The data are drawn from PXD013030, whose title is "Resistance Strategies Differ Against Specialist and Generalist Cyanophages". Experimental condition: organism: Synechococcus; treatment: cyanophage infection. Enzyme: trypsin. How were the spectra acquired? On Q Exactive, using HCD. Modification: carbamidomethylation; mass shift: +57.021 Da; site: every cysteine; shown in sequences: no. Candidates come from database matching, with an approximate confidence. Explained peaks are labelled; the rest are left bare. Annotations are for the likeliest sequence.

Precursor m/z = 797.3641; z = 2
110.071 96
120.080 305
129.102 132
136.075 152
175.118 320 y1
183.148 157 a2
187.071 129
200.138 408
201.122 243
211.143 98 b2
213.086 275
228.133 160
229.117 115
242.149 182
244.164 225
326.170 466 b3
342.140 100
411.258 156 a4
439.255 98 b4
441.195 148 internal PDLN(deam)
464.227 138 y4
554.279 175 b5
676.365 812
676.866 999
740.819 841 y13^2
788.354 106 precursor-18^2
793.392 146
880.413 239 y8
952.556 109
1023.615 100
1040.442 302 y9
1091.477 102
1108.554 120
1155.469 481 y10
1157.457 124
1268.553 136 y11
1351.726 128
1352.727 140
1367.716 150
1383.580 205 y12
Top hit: LPDLN(deam)CTSVESAMR (prob. 99%)
Elemental formula: C64H108N18O25S2 | Calculated monoisotopic mass: 1592.7174 Da | Precursor mass error: -2.4 ppm | Share of listed intensity explained: 43% | Bond coverage: 8 of 13 | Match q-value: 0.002 | Order taken from the database: T7-E10, S11-M13